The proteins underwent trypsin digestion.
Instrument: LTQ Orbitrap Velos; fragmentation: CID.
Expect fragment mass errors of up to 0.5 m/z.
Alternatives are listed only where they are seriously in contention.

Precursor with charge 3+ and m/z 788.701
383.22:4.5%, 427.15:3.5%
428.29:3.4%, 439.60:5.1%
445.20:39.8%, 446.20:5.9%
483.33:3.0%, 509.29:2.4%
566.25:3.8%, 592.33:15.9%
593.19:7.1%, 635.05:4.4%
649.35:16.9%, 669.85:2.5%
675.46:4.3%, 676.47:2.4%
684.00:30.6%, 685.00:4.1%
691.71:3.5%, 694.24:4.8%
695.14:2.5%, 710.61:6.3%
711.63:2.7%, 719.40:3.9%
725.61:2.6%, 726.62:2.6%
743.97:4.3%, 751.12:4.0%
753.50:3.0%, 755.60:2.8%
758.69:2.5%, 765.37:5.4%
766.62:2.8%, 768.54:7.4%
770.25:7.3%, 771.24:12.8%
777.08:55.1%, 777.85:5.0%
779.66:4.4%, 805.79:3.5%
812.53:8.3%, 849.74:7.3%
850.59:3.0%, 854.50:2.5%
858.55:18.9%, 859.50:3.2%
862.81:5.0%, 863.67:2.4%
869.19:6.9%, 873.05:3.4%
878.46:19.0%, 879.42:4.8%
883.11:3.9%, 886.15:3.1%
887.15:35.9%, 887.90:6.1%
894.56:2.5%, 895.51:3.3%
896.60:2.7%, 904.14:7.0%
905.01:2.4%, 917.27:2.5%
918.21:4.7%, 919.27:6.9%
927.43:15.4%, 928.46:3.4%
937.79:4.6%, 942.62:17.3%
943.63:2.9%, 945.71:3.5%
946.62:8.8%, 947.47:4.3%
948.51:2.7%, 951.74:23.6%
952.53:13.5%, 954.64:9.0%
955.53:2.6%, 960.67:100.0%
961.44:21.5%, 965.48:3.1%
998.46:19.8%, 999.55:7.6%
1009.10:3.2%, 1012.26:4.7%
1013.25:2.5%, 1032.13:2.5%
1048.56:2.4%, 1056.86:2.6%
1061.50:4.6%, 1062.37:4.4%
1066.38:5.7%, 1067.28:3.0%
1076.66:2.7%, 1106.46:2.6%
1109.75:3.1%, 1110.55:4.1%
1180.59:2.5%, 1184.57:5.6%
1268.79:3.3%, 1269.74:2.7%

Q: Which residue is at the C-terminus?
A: K (lysine).

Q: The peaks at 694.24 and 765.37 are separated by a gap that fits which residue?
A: The separation is 71.13, consistent with alanine (A) at residue mass 71.04.

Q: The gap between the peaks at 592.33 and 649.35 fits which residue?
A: The match is glycine (G): gap 57.02, residue mass 57.02.

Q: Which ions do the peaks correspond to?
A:
  445.20 y4+
  446.20 y4+ M+1
  566.25 b5+
  592.33 y5+
  593.19 y5+ M+1
  649.35 y6+
  684.00 b12++
  694.24 b6+
  695.14 b6+ M+1
  765.37 b7+
  777.08 b14++
  812.53 y7+
  858.55 b15++
  878.46 b8+
  879.42 b8+ M+1
  887.15 b16++
  927.43 y8+
  928.46 y8+ M+1
  951.74 b17-H2O++ or b17-NH3++
  960.67 b17++
  965.48 b9+
  998.46 y9+
  999.55 y9+ M+1
  1180.59 b11+
  1184.57 y10+

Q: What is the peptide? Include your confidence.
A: HDEALQALSTNWADYGFPNSK (prob. 99%)